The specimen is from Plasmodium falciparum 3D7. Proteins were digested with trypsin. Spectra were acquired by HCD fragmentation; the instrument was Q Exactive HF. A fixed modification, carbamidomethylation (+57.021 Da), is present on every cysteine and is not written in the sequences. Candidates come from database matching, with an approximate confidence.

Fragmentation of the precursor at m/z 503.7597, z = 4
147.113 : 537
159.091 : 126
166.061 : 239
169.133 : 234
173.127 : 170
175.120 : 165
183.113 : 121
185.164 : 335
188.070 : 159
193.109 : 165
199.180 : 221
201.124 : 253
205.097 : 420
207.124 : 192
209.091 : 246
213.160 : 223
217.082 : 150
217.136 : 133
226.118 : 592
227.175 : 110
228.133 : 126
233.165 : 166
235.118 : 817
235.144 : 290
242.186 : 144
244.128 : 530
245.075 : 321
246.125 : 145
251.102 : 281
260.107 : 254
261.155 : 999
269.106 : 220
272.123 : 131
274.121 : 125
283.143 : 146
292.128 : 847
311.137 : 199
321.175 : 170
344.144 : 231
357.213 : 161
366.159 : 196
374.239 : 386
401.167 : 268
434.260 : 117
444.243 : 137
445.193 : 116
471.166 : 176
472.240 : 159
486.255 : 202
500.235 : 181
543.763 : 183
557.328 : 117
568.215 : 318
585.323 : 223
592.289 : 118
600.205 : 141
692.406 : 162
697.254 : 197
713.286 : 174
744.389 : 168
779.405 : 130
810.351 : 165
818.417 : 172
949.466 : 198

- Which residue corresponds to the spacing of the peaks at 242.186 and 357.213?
  With a residue mass of 115.027, aspartate (D) matches the gap of 115.027.

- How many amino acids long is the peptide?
  17 residues long.

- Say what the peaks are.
  - 147.113: y1 +K
- 261.155: y2 +N
- 374.239: y3 +I
- 818.417: y7
- 949.466: y8 +M
- 543.763: y9²⁺ +H
- 592.289: y10²⁺ +P
- 242.186: b2 +IK
- 357.213: b3 +D
- 486.255: b4 +E
- 585.323: b5 +V
- 244.128: y2-NH3
- 235.118: b4-NH3²⁺
- 557.328: a5
- 344.144: int(DEV)
- 366.159: int(MPH)
- 445.193: int(SDEL)
- 471.166: int(HMSD)
- 472.240: int(KDEV)
- 568.215: int(PHMSD)

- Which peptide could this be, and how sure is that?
  IKDEVIMPHMSDELINK
Posterior probability: 0.99

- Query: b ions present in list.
  b2, b3, b4 and b5.

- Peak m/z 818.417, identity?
  m/z 818.417 represents y7, namely the last 7 residues (SDELINK), charge 1+.

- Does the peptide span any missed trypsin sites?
  1, on the C-terminal side of K2.

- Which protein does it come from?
  26S proteasome regulatory subunit RPN6 (PF3D7_1402300, Q8IM66), residues 33 to 49.